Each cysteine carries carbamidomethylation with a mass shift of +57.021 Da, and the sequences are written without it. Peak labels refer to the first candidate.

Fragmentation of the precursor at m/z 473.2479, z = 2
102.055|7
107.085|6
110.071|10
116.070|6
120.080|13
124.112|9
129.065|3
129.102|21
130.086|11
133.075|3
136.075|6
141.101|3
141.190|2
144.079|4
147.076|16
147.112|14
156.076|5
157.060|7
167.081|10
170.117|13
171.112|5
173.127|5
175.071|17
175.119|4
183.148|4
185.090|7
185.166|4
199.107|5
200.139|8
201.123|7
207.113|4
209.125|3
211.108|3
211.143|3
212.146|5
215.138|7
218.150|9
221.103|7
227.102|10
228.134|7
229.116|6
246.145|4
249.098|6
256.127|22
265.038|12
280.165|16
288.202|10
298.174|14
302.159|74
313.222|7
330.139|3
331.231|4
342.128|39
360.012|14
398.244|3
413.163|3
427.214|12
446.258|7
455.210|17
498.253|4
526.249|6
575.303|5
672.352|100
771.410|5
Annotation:
147.11  y1+
218.15  y2+
331.23  y3+
446.26  y4+
575.30  y5+
672.35  y6+
771.41  y7+
175.07  b2+
129.10  y1-H2O+
130.09  y1-NH3+
200.14  y2-H2O+
201.12  y2-NH3+
313.22  y3-H2O+
157.06  b2-H2O+
256.13  b3-H2O+
147.08  a2+
246.15  a3+
342.13  int. PED
455.21  int. PEDI
526.25  int. PEDIA
102.06  Imm-E
Peptide matches:
#1 SSVPEDIAK | 99%
Modified residues: none
Formula: C40H68N10O16
Precursor mass error: -0.2 ppm
Bonds covered: 7 of 8
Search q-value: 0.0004
Protein match: Dipeptidyl peptidase 3 (DASC09_004660, A0AAV5QEH5)
Location: 652-660
Precursor neutral mass: 944.481 Da
Order not fixed by the main ion series: none

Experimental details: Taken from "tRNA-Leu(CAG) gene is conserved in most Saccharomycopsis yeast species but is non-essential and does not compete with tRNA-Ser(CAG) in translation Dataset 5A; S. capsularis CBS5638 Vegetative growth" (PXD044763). organism=Saccharomycopsis capsularis. Digestion of the proteins employed trypsin. The instrument was Q Exactive. Where isotope peaks gave a fragment's charge, it was converted to its singly charged m/z.